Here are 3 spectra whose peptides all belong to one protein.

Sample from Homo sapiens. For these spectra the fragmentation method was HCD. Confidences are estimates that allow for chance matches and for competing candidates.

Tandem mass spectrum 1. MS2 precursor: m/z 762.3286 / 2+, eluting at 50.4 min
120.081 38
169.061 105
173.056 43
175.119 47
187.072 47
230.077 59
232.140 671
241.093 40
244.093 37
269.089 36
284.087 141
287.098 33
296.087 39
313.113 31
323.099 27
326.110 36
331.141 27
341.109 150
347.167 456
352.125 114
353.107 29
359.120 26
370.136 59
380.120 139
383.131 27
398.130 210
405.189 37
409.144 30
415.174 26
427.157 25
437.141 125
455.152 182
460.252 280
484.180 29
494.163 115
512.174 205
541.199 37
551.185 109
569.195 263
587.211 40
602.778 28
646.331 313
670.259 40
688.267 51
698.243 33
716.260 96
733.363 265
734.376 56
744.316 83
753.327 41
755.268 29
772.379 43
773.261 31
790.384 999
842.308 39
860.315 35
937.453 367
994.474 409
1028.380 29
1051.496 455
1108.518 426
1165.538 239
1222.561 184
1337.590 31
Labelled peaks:
175.119	y1
232.140	y2
347.167	y3
460.252	y4
646.331	y5
733.363	y6
790.384	y7
937.453	y8
994.474	y9
1051.496	y10
1108.518	y11
1165.538	y12
1222.561	y13
1337.590	y14
187.072	b2
359.120	b4
587.211	b8
772.379	y7-H2O
602.778	y13-H2O++
169.061	b2-H2O
284.087	b3-H2O
341.109	b4-H2O
398.130	b5-H2O
455.152	b6-H2O
512.174	b7-H2O
569.195	b8-H2O
716.260	b9-H2O
860.315	b11-H2O
753.327	parent-H2O++
173.056	internal-GD
230.077	internal-GDG
287.098	internal-GDGG
331.141	internal-GSW
120.081	immonium F
Interpretation: EGDGGGGGFGSWLDGR
Chance of being right: 99%

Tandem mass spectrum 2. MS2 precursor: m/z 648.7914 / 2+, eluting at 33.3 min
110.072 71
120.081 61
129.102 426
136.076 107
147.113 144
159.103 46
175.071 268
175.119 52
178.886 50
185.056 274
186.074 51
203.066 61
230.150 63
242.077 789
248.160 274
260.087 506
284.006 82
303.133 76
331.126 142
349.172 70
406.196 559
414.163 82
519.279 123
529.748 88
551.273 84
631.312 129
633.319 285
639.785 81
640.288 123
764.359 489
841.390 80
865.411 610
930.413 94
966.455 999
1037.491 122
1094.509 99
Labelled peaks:
147.113	y1
349.172	y3
406.196	y4
519.279	y5
633.319	y6
764.359	y7
865.411	y8
966.455	y9
1037.491	y10
1094.509	y11
203.066	b2
260.087	b3
331.126	b4
129.102	y1-H2O
185.056	b2-H2O
242.077	b3-H2O
414.163	b5-H2O
175.071	a2
639.785	parent-H2O++
640.288	parent-H2O++ isotope
Interpretation: DSGATTMNIGSDK
Chance of being right: 99%

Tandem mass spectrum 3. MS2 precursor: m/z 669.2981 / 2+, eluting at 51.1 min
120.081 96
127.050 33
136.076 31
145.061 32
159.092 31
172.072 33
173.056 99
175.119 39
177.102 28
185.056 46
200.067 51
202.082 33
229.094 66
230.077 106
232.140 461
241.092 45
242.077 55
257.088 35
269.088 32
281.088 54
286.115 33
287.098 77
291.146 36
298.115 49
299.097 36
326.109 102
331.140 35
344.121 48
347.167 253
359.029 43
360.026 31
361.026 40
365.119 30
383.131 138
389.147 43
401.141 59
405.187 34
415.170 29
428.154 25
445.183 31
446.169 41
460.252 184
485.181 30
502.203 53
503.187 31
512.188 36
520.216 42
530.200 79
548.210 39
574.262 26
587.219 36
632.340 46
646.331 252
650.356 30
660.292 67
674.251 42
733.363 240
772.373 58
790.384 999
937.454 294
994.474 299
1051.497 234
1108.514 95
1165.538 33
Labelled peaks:
175.119	y1
232.140	y2
347.167	y3
460.252	y4
646.331	y5
733.363	y6
790.384	y7
937.454	y8
994.474	y9
1051.497	y10
1108.514	y11
1165.538	y12
173.056	b2
230.077	b3
287.098	b4
344.121	b5
401.141	b6
548.210	b7
772.373	y7-H2O
574.262	y12-H2O++
269.088	b4-H2O
326.109	b5-H2O
383.131	b6-H2O
530.200	b7-H2O
587.219	b8-H2O
674.251	b9-H2O
145.061	a2
202.082	a3
520.216	a7
660.292	parent-H2O++
172.072	internal-GGG
229.094	internal-GGGG
331.140	internal-GSW
120.081	immonium F
159.092	immonium W
Interpretation: DGGGGGFGSWLDGR
Chance of being right: 99%

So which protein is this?
Coiled-coil domain-containing protein 43 (CCDC43, Q96MW1).

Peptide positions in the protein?
EGDGGGGGFGSWLDGR (14-29), DGGGGGFGSWLDGR (16-29), DSGATTMNIGSDK (150-162).

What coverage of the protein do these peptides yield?
The peptides include 29 of the 224 residues of the protein (13%).